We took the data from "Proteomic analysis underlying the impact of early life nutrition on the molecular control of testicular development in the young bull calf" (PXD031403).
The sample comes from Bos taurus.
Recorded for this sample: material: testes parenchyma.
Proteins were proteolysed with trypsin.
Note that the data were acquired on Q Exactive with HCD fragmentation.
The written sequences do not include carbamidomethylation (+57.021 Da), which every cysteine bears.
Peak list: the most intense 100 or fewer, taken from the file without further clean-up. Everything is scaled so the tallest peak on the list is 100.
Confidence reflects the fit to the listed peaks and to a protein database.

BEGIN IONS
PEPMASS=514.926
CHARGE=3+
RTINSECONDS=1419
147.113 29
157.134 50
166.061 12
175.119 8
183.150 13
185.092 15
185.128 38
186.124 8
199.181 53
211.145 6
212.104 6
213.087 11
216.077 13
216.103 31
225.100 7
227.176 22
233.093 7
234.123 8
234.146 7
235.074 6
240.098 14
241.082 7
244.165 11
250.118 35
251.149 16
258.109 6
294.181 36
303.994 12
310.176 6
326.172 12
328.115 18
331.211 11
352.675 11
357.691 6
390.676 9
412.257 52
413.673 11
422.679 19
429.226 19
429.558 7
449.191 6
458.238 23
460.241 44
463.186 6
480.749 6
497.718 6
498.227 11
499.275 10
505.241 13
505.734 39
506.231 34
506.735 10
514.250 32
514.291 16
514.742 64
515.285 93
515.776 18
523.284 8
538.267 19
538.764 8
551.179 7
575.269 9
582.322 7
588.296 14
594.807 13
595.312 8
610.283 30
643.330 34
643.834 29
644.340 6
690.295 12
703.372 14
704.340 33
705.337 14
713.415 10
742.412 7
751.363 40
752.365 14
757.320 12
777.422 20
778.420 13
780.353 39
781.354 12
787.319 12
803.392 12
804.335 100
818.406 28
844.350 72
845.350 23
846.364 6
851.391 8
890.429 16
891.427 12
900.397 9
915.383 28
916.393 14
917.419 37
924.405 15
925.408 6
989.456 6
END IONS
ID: EQPLDAGKPGAACTK
Reliability: highly likely
Could also be: none
Elemental formula: C64H107N19O23S
Intensity explained: 13%
Bonds covered: 6 of 14
Protein match: Transcription elongation factor A protein-like 4 (TCEAL4, A0AAA9TRF8)
Measured neutral mass: 1541.756 Da
Peak assignments: 643.330 y13++, 704.340 y7, 147.113 y1, 643.834 y13++ M+1, 429.226 y13+++, 538.267 y11++, 705.337 y7 M+1, 240.098 b2-H2O, 594.807 y12++, 352.675 y7++, 538.764 y11++ M+1, 595.312 y12++ M+1, 429.558 y13+++ M+1, 241.082 b2-NH3, 258.109 b2, 644.340 y13++ M+2, 480.749 y10++